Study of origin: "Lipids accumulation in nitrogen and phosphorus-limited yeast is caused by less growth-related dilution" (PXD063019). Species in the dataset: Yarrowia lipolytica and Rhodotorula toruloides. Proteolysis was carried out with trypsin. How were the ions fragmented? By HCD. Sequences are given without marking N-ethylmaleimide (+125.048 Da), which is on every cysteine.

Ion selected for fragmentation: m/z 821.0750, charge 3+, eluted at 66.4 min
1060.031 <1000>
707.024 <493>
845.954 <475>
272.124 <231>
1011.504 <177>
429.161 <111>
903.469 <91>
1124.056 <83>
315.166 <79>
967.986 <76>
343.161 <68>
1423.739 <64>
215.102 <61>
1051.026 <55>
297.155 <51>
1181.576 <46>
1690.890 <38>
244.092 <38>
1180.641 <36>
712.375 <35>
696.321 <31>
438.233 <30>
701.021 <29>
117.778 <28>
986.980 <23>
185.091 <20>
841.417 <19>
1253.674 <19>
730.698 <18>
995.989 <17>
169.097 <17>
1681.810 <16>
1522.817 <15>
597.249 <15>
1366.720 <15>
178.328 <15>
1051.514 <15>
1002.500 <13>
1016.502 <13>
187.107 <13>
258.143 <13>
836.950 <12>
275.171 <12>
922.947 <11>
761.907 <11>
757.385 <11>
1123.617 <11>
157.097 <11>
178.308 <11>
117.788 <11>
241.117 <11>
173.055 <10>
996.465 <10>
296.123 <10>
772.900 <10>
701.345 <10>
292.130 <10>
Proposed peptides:
#1 VDGAPSEDPAVGWGPIRGYVYQK, 99%
Monoisotopic mass: 2460.2074 Da; Explained intensity: 78%; Bond coverage: 16 of 22; Precursor neutral mass: 2460.203 Da
Matched peaks: 157.097 [int. VG], 169.097 [int. AP], 173.055 [int. DG], 185.091 [int. PS], 187.107 [a2+], 215.102 [b2+], 244.092 [int. DGA], 258.143 [y2-NH3+], 272.124 [b3+], 275.171 [y2+], 292.130 [int. YQ], 315.166 [a4+], 343.161 [b4+], 429.161 [int. PSED], 438.233 [y3+], 597.249 [int. PSEDPA], 712.375 [y12++], 730.698 [y20+++], 757.385 [y6+], 761.907 [y13++], 845.954 [y15++], 903.469 [y16++], 967.986 [y17++], 1002.500 [y18-H2O++], 1011.504 [y18++], 1051.026 [y19-H2O++], 1051.514 [y19-NH3++], 1060.031 [y19++], 1123.617 [y9+], 1124.056 [y21++], 1180.641 [y10+], 1181.576 [y22++], 1366.720 [y11+], 1423.739 [y12+], 1522.817 [y13+], 1690.890 [y15+]